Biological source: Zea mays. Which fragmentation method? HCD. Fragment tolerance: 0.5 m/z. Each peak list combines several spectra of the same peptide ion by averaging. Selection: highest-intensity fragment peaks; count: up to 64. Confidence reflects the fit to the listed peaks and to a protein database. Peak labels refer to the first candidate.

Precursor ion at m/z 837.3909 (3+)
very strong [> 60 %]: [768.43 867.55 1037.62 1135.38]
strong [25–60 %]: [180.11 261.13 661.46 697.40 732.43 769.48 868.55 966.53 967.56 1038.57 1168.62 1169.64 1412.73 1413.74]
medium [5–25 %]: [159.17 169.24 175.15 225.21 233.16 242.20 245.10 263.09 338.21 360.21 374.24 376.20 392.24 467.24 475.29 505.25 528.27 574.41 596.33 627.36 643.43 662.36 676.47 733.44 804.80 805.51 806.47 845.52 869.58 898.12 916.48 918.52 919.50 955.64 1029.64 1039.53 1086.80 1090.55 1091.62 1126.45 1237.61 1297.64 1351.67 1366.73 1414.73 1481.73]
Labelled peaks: y(1) +R at 175.15; y(3) +AQ at 374.24; y(5) +AE at 574.41; y(6) +S at 661.46; y(7) +A at 732.43; y(8) +W at 918.52; y(10) +GD at 1090.55; y(11) +F at 1237.61; y(12) +E at 1366.73; y(13) +D at 1481.73; y(14)^2 +Q at 805.51; y(16)^2 +GK at 898.12; y(17)^2 +D at 955.64; y(19)^2 +YV at 1086.80; y(20)^2 +P at 1135.38; b(2) +LQ at 242.20; b(9) at 1029.64; b(21)^2 at 1168.62; y(6)-H2O at 643.43; b(2)-NH3 at 225.21; b(16)-H2O^2 at 916.48; imm. W at 159.17; y(6) 13C at 662.36; y(7) 13C at 733.44; y(8) 13C at 919.50; y(10) 13C at 1091.62
Possible sequences:
1. LQPYVDGKQDEFGDWASAEAQR, very high
PTMs: none
Chemical formula: C110H160N30O38
Calculated mass: 2509.1510 Da
Explained intensity: 33%
Residues whose order the peaks leave open: L1-Q2, Y4-V5, G7-K8, G13-D14, A18-E19, A20-Q21